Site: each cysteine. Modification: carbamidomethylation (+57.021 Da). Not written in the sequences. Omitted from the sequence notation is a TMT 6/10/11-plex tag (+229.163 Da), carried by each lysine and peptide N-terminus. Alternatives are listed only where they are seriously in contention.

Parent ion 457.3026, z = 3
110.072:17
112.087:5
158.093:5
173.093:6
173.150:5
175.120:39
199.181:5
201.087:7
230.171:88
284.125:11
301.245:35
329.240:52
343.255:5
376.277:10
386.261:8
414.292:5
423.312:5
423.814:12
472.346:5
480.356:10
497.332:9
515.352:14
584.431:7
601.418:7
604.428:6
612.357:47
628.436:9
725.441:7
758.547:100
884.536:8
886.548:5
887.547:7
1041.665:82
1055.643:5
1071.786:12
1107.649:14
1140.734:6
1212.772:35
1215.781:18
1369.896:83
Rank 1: VPADLLKR [almost certain]
Formula: C57[13C]8H114N14[15N]2O15
Calculated monoisotopic mass: 1368.8859 Da
Bonds covered: 5 of 7
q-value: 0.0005
Protein's organism: Homo sapiens
Neutral mass: 1368.886 Da
Residues whose order the peaks leave open: P2-A3, L6-K7
Fragment annotation:
imm(R-NH3)	112.087
y1-NH3	158.093
y1	175.120
cleaved tag	230.171
int(PAD)	284.125
a1	301.245
b1	329.240
b3	497.332
y2-NH3	515.352
int(LLK)	584.431
b4	612.357
y3-NH3	628.436
b5	725.441
y4	758.547
y7	1041.665
prec	1369.896

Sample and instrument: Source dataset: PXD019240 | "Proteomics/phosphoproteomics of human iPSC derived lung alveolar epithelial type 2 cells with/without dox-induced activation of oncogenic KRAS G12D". Taxonomy: Homo sapiens. Enzymatic digestion was performed using trypsin. For these measurements the instrument was Q Exactive HF-X. Where isotope peaks gave a fragment's charge, it was converted to its singly charged m/z.